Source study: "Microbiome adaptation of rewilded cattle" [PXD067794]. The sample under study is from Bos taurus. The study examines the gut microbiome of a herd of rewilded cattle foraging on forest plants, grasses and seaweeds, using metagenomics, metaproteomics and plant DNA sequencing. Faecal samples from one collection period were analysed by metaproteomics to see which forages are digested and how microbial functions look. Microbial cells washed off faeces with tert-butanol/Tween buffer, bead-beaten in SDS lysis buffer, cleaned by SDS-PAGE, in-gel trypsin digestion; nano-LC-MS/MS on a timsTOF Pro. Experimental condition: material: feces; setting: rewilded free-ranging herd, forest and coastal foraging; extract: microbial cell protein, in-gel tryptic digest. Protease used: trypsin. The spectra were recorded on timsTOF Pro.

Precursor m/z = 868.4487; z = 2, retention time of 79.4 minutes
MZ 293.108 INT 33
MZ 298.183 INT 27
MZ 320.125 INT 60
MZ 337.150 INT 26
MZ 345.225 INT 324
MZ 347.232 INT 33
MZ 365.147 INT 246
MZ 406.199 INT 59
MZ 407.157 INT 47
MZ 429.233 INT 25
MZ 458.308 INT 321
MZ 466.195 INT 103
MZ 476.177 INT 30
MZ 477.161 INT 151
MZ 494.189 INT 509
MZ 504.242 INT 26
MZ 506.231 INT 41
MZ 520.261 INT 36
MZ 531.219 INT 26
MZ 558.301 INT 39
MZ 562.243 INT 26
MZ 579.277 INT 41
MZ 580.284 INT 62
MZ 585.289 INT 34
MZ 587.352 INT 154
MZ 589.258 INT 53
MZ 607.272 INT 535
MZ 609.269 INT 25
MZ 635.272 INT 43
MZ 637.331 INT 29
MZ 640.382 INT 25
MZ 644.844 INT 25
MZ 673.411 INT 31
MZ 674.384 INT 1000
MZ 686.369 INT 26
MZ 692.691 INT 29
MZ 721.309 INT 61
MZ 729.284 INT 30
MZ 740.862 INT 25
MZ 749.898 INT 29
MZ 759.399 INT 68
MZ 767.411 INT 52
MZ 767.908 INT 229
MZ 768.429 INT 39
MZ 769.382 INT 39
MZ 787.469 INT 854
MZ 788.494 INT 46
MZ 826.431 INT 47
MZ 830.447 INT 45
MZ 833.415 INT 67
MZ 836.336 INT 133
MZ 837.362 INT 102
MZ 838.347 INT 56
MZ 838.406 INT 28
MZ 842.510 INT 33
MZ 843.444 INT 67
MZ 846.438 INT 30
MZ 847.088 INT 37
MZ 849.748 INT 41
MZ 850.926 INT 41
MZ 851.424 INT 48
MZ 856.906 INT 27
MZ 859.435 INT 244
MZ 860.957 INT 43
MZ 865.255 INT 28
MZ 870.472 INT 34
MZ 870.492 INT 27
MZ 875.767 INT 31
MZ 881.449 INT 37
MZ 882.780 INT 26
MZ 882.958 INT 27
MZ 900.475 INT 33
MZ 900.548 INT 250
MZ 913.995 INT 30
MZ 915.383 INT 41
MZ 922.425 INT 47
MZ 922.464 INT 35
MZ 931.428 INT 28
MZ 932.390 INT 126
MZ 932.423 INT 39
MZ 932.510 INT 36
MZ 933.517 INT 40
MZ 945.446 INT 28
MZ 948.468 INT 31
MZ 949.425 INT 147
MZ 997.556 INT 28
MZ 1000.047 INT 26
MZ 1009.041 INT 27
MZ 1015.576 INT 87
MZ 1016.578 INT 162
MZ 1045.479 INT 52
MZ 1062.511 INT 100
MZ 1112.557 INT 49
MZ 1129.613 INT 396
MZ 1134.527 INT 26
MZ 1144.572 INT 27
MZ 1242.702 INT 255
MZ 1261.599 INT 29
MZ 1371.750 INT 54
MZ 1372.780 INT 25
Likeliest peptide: SNYELNDILSQ[Deamidated]LGIR
Est. probability: 99%
PTMs: deamidation on Q11 | Calculated monoisotopic mass: 1734.8788 Da | Error: +2.3 ppm | Explained intensity: 73% | Backbone bonds with an ion: 11 of 14 | Neutral mass: 1734.883 Da
What each peak is: y(3) (345.225), y(4) (458.308), y(5) (587.352), y(6) (674.384), y(7) (787.469), y(8) (900.548), y(9) (1015.576), y(10) (1129.613), y(11) (1242.702), y(12) (1371.750), y(12)++ (686.369), y(13)++ (767.908), b(3) (365.147), b(4) (494.189), b(5) (607.272), b(6) (721.309), b(7) (836.336), b(8) (949.425), b(9) (1062.511), y(9)-H2O (997.556), y(13)-NH3++ (759.399), b(4)-H2O (476.177), b(4)-NH3 (477.161), b(5)-H2O (589.258), b(8)-H2O (931.428), b(8)-NH3 (932.390), b(9)-NH3 (1045.479), a(3) (337.150), a(4) (466.195), a(5) (579.277), precursor-H2O++ (859.435), internal YEL (406.199), internal NYE (407.157), internal DILS (429.233)